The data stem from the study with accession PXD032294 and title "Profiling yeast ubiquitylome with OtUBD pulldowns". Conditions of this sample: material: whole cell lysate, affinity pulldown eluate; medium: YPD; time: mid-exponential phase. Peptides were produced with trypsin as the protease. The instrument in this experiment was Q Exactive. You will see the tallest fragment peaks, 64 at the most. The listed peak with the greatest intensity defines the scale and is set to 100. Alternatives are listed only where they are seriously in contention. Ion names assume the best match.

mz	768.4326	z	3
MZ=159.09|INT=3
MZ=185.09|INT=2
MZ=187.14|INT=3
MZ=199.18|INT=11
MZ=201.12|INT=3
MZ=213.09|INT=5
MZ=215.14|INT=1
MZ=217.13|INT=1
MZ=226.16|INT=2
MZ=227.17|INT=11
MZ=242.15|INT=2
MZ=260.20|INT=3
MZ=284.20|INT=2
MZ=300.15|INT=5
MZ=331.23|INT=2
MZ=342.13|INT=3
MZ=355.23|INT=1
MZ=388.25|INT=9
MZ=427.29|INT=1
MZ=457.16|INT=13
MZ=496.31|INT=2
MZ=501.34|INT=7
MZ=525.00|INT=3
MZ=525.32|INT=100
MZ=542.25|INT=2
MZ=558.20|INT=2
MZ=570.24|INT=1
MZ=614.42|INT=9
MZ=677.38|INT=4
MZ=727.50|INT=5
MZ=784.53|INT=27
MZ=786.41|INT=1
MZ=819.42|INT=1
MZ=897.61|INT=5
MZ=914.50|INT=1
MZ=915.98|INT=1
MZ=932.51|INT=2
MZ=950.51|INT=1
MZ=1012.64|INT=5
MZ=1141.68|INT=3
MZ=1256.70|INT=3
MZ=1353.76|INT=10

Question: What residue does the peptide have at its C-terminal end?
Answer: Lysine, written K.

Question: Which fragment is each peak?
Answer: 185.09: PD-CO internal | 199.18: a2 | 201.12: VT internal | 213.09: PD internal | 227.17: b2 | 242.15: LGA internal | 260.20: y2 | 284.20: IGI internal | 331.23: y3 | 342.13: PDE internal | 355.23: LLGA internal | 388.25: y4 | 427.29: b4 | 457.16: PDED internal | 496.31: b5-H2O | 501.34: y5 | 570.24: PDEDI internal | 614.42: y6 | 677.38: y13++ | 727.50: y7 | 784.53: y8 | 897.61: y9 | 932.51: b9-H2O | 950.51: b9 | 1012.64: y10 | 1141.68: y11 | 1256.70: y12 | 1353.76: y13

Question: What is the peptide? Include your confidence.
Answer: {"IIVTSTSFTPDEDIGILLGALK": "firm"}